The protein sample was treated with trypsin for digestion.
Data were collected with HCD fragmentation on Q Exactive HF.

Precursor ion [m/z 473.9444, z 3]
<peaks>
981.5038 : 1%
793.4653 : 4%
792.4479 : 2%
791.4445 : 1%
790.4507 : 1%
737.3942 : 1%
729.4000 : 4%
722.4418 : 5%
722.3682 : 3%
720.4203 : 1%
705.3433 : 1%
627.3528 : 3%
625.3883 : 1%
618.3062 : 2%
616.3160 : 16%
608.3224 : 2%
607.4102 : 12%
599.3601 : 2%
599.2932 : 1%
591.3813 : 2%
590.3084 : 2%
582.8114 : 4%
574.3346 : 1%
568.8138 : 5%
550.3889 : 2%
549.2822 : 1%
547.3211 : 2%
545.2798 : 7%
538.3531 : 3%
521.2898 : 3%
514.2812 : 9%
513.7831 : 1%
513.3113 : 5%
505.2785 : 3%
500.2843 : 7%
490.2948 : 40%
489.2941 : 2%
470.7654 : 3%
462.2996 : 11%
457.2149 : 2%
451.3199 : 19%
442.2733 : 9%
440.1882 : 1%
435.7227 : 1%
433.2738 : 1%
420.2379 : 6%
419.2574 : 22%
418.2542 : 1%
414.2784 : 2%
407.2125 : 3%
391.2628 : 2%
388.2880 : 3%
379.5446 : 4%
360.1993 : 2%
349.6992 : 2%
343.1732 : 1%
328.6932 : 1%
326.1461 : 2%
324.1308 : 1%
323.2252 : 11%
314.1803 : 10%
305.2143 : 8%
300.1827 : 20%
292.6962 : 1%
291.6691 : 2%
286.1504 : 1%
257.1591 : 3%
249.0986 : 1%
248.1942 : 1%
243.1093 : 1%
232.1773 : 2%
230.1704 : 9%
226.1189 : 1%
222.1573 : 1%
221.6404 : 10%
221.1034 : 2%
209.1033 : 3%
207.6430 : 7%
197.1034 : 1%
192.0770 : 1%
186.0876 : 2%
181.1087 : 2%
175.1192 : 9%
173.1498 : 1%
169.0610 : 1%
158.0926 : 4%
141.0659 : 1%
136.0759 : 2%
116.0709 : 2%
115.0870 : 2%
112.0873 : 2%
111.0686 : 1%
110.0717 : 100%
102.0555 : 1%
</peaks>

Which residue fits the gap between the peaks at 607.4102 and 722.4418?
The gap comes to 115.0316. The residue that fits is asparagine (N) with deamidation, residue mass 115.0269.

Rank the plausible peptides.
1. (+304.21)-NAHAN(+0.98)GVK(+304.21), probability 99%

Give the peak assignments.
imm. H 110.07
int AH-CO 181.11
int AH 209.10
intact tag 305.21
b3(2+) 314.18
int HAN(+0.98) 324.13
b4(2+) 349.70
a1 391.26
b5(2+) 407.21
b1 419.26
b6(2+) 435.72
y1 451.32
a2 462.30
b2 490.29
y2 550.39
a3 599.36
y3 607.41
b3 627.35
y4 722.44

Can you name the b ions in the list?
b1, b2, b3, b4, b5 and b6.